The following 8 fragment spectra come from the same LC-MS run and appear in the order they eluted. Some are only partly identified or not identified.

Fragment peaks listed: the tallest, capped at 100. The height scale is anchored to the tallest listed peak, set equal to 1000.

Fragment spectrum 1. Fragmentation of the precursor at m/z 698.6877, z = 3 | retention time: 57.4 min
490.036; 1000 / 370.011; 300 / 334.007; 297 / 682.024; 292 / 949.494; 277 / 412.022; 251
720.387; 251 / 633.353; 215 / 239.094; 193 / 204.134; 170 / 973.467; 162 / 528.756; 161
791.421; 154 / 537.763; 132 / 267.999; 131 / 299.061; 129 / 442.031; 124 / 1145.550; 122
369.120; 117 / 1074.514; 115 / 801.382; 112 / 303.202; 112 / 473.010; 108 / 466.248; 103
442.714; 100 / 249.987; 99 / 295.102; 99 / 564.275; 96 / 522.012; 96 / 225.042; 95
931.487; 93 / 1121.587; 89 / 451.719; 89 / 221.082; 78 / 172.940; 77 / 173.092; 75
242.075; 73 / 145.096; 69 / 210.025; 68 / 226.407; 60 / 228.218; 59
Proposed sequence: N(deam)SGATRVNTATAGTASSGSVVGK
ID confidence: moderate
Other possibilities: NSGATRVN(deam)TATAGTASSGSVVGK [very weak]
Too few site-determining ions to place the modification firmly.
Source protein: Dihydrolipoamide acetyltransferase (ECC02_009508, A0A7J6XTZ5)
Taxon: Trypanosoma cruzi
Identified fragments (top candidate): {"145.096": "internal-AT-CO", "173.092": "internal-AT", "204.134": "y2+", "242.075": "b3-H2O+", "303.202": "y3+", "442.714": "b9-H2O++", "451.719": "b9++", "466.248": "y11-H2O++", "528.756": "b11-H2O++", "537.763": "b11++", "564.275": "b12-H2O++", "633.353": "y7+", "720.387": "y8+", "791.421": "y9+", "801.382": "b8+", "931.487": "y11-H2O+", "949.494": "y11+", "973.467": "b10+", "1074.514": "b11+", "1145.550": "b12+"}

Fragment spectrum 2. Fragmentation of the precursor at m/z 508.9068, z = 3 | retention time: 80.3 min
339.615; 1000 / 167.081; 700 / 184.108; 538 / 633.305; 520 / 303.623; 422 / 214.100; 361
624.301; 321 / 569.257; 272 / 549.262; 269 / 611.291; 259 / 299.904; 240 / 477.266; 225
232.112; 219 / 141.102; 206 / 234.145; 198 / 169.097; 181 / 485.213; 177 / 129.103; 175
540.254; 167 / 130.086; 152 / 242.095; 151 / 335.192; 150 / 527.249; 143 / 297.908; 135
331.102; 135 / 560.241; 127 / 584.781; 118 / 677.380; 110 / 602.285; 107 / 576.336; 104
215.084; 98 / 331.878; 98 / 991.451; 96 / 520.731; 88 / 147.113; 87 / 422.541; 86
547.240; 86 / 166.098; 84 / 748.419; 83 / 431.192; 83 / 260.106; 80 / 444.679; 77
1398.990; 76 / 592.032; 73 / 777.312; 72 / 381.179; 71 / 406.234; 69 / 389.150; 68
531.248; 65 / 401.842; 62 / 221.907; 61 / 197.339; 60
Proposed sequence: QMPAPDVATVAATSK with a calcium ion in place of two protons (+37.947 Da); the site is not settled
ID confidence: strong
Identified fragments: {"129.103": "y1-H2O+", "130.086": "y1-NH3+", "147.113": "y1+", "232.112": "a2+", "234.145": "y2+", "242.095": "b2-H2O+", "260.106": "b2+", "335.192": "y3+", "406.234": "y4+", "422.541": "y13+++", "477.266": "y5+", "540.254": "y11-H2O++", "549.262": "y11++", "576.336": "y6+", "584.781": "y12++", "624.301": "y13-H2O++", "633.305": "y13++", "677.380": "y7+", "748.419": "y8+"}

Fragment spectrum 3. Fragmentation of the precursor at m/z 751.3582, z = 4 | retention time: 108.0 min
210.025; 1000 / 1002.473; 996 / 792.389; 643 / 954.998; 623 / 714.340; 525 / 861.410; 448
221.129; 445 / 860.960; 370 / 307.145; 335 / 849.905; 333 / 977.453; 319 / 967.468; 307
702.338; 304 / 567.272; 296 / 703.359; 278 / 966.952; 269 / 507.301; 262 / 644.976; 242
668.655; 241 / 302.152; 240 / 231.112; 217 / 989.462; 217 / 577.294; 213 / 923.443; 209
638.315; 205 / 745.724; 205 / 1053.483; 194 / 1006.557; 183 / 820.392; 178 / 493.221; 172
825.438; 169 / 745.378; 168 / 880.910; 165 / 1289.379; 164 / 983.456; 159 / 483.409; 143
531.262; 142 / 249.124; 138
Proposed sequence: AGKHLPGTVAMAHSGPNQN(deam)GSQFFFNMR
ID confidence: weak
Other possibilities: AGKHLPGTVAMAHSGPN(deam)QNGSQFFFNMR [very weak]
Identified fragments (top candidate): {"221.129": "b7+++", "507.301": "b5+", "567.272": "y4+", "714.340": "y5+", "861.410": "y6+", "989.462": "y7+"}

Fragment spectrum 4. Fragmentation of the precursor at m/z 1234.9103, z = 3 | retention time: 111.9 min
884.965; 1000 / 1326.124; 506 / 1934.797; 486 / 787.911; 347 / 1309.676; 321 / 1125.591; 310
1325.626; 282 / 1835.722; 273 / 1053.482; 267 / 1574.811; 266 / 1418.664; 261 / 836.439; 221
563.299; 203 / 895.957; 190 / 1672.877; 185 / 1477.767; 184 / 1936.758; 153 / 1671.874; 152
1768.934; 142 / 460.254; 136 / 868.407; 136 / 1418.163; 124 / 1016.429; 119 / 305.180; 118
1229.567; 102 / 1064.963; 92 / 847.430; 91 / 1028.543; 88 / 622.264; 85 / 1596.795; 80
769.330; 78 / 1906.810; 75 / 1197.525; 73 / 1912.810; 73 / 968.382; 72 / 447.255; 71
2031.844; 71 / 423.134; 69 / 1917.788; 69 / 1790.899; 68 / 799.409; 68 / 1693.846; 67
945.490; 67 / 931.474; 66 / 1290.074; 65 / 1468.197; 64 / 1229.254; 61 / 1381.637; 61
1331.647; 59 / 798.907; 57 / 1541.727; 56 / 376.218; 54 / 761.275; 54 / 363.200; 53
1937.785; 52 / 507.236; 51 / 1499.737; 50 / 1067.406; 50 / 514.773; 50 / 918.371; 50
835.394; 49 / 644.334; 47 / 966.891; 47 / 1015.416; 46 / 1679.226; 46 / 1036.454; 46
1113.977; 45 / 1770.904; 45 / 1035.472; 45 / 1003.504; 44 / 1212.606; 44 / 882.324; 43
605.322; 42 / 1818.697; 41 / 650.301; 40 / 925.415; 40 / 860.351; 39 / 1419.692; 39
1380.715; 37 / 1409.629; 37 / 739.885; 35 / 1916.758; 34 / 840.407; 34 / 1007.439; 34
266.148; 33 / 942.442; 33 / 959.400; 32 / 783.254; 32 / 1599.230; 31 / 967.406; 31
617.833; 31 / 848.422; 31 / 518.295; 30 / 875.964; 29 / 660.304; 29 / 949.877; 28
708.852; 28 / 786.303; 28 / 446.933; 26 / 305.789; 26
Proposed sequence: FAKC(cam)DFVGQPGFNDDDVPPPPAPSPPPSAASAAASAK with a sodium ion in place of a proton (+21.982 Da); the site is not settled
ID confidence: strong
Identified fragments: {"266.148": "internal-PPA", "305.180": "y3+", "363.200": "internal-PPPA", "376.218": "y4+", "423.134": "internal-C(cam)DF", "447.255": "y5+", "460.254": "internal-PPPPA", "507.236": "b4+", "514.773": "y12++", "518.295": "y6+", "563.299": "y13++", "605.322": "y7+", "622.264": "b5+", "769.330": "b6+", "787.911": "y18++", "836.439": "y19++", "840.407": "a7+", "868.407": "b7+", "875.964": "y20-H2O++", "884.965": "y20++", "918.371": "b16++", "925.415": "b8+", "931.474": "y11+", "959.400": "b17-NH3++", "1007.439": "b18-H2O++", "1016.429": "b18++", "1028.543": "y12+", "1035.472": "b9-H2O+", "1036.454": "b9-NH3+", "1053.482": "b9+", "1064.963": "b19++", "1125.591": "y13+", "1197.525": "b22++", "1212.606": "y14+", "1229.254": "prec-NH3+++", "1309.676": "y15+", "1325.626": "y28++", "1326.124": "y28++ M+1", "1380.715": "y16+", "1409.629": "y30-NH3++", "1418.163": "y30++", "1418.664": "y30++ M+1", "1477.767": "y17+", "1574.811": "y18+", "1671.874": "y19+", "1672.877": "y19+ M+1", "1768.934": "y20+", "1818.697": "b16-NH3+", "1835.722": "b16+", "1906.810": "a17+", "1916.758": "b17-H2O+", "1917.788": "b17-NH3+", "1934.797": "b17+", "2031.844": "b18+"}

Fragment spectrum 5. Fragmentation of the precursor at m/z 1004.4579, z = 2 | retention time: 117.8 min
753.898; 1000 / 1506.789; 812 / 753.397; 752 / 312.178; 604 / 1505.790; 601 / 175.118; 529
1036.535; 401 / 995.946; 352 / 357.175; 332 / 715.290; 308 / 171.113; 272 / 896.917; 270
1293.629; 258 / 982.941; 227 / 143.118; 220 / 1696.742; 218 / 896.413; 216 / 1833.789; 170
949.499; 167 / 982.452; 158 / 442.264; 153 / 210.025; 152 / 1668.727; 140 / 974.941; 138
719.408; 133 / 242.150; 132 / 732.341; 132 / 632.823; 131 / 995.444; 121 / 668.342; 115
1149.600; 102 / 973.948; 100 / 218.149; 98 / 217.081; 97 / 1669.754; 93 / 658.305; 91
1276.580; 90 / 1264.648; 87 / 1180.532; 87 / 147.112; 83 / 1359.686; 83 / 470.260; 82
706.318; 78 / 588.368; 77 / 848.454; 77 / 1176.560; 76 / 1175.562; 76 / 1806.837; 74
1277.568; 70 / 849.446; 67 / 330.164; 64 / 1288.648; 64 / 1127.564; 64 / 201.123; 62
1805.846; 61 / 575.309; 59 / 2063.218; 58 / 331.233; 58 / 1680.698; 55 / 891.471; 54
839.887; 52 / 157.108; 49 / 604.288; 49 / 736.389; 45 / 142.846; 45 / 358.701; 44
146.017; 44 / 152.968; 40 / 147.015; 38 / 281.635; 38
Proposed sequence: SELFTDIYVGEQYEHR and a sodium ion in place of a proton (+21.982 Da), position not fixed by the fragments
ID confidence: strong
Identified fragments: {"157.108": "y1-H2O+", "175.118": "y1+", "217.081": "b2+", "312.178": "y2+", "330.164": "b3+", "604.288": "y4+", "715.290": "b6+", "732.341": "y5+", "839.887": "y13++", "896.413": "y14++", "896.917": "y14++ M+1", "995.444": "prec-H2O++", "995.946": "prec-NH3++", "1180.532": "y9+", "1276.580": "b11+", "1293.629": "y10+", "1696.742": "b14+", "1833.789": "b15+"}

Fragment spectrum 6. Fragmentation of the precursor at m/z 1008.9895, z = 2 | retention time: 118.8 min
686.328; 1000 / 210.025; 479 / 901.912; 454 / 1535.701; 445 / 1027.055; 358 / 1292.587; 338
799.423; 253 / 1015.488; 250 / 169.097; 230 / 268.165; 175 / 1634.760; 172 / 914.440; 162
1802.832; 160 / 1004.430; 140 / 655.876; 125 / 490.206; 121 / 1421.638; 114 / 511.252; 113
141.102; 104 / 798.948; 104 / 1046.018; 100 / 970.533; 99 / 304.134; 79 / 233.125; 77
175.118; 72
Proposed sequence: LTPAVNENYTDIPVSN(-nh3)MR
ID confidence: moderate
Identified fragments: {"141.102": "internal-PA-CO", "169.097": "internal-PA", "175.118": "y1+", "268.165": "internal-PAV", "490.206": "y4+", "511.252": "internal-PAVNE", "686.328": "y6+", "799.423": "y7+", "901.912": "y16++", "914.440": "y8+", "1015.488": "y9+", "1292.587": "y11+", "1421.638": "y12+", "1535.701": "y13+", "1634.760": "y14+", "1802.832": "y16+"}

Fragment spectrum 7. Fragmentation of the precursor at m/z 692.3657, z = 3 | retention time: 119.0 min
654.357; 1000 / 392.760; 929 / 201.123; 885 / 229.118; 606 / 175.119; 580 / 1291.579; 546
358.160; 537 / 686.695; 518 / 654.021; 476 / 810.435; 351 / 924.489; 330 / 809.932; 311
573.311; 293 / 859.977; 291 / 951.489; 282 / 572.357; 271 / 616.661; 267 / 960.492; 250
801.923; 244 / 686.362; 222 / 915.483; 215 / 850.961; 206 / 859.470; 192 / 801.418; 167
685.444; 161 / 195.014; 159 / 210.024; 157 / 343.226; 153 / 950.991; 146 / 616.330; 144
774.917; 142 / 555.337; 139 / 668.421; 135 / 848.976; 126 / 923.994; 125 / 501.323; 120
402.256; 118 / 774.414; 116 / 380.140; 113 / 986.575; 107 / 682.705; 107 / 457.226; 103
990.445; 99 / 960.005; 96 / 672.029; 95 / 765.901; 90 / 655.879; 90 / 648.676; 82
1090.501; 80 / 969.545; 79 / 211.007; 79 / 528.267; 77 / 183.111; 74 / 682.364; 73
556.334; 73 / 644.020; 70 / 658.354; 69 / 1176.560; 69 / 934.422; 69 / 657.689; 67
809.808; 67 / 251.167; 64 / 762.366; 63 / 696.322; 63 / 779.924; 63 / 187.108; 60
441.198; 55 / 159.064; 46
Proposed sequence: unidentified

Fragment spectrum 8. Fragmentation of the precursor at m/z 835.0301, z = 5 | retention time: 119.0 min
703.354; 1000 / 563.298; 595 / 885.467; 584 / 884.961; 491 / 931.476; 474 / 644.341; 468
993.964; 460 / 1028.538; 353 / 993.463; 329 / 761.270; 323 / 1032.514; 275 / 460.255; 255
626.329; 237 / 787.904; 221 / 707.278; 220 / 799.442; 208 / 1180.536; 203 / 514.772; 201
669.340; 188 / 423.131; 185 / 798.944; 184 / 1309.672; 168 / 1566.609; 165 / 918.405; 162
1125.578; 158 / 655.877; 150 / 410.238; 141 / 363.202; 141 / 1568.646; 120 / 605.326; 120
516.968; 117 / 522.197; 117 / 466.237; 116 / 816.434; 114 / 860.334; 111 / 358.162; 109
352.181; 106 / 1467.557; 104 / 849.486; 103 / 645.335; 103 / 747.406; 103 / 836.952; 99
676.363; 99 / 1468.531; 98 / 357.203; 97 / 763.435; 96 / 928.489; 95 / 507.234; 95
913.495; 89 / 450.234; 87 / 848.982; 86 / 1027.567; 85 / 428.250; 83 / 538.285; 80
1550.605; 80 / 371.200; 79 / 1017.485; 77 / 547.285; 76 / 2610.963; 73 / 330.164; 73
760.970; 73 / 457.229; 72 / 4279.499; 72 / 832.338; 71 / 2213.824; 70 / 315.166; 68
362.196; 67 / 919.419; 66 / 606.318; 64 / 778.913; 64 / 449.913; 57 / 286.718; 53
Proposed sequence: VQSIPKQM(ox)PAPDVATVAATSKLTPAVNENYTDIPVSNMR isolated at M+1
ID confidence: weak
Identified fragments: {"315.166": "b3+", "330.164": "internal-TDI", "352.181": "y6++", "410.238": "b4-H2O+", "428.250": "b4+", "457.229": "y8-H2O++", "466.237": "y8++", "507.234": "y4+", "669.340": "internal-PKQM(ox)PA", "703.354": "y6+", "816.434": "y7+", "928.489": "b8+", "1032.514": "y9+"}

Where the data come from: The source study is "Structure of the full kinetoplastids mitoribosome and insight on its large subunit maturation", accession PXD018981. The study covers Leishmania tarentolae and Trypanosoma cruzi cruzi. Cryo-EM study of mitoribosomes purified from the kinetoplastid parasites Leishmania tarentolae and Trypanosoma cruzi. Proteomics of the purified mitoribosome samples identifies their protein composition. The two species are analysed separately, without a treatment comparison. Peptides were produced with trypsin as the protease. For these measurements the instrument was Q Exactive.